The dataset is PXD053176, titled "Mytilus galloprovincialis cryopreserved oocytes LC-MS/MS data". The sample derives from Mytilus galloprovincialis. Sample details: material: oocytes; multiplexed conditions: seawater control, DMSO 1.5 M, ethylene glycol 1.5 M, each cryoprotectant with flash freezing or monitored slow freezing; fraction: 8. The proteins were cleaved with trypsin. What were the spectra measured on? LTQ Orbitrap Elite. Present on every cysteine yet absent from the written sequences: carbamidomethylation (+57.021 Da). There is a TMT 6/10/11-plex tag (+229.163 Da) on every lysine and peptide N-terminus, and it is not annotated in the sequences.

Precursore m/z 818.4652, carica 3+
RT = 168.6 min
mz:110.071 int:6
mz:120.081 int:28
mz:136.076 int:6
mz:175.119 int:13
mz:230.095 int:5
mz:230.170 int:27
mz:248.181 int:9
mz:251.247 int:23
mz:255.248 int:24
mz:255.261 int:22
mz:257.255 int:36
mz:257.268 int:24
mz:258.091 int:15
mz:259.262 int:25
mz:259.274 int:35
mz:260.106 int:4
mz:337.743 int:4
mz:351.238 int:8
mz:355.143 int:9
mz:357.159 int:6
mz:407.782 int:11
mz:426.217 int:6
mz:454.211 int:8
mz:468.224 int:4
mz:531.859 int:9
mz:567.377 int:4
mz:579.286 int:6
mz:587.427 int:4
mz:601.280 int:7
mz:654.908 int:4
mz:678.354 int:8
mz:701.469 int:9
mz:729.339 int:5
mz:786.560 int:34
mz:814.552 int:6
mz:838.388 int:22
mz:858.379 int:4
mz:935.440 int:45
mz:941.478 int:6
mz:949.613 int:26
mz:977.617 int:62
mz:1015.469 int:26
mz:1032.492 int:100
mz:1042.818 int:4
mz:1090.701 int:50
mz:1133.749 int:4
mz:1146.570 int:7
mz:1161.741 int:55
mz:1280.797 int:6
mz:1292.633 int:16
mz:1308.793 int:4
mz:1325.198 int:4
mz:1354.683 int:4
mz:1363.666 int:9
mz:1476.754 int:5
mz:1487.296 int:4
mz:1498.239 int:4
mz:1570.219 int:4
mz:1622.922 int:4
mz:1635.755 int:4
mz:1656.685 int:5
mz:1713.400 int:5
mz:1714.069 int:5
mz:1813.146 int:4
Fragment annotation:
* 175.12 = y1
* 579.29 = y4
* 678.35 = y5
* 838.39 = y6
* 935.44 = y7
* 468.22 = y7(2+)
* 1032.49 = y8
* 1292.63 = y10
* 1363.67 = y11
* 1476.75 = y12
* 587.43 = b1
* 701.47 = b2
* 351.24 = b2(2+)
* 814.55 = b3
* 407.78 = b3(2+)
* 977.62 = b4
* 1090.70 = b5
* 1161.74 = b6
* 1308.79 = b7
* 654.91 = b7(2+)
* 1015.47 = y8-NH3
* 786.56 = a3
* 1133.75 = a6
* 230.10 = int PC-CO
* 258.09 = int PC
* 260.11 = int CV
* 355.14 = int PPC
* 357.16 = int PCV
* 454.21 = int PPCV
* 601.28 = int PPCVF
* 729.34 = int PPCVFQ
* 120.08 = immonium F
* 136.08 = immonium Y
* 230.17 = tag ion
Possible identities:
#1 KNIYLAFLPPCVFQER (0.99)
Modified residues: only the fixed ones
Molecular formula: C110[13C]8H183N25[15N]2O27S
Calculated monoisotopic mass: 2452.3707 Da
Mass error: +1.3 ppm
Cleavages seen: 13 of 15
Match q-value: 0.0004
Source protein: Uncharacterized protein (MGAL_10B085410, A0A8B6G8K2)
Residues the ladder does not order: F13-E15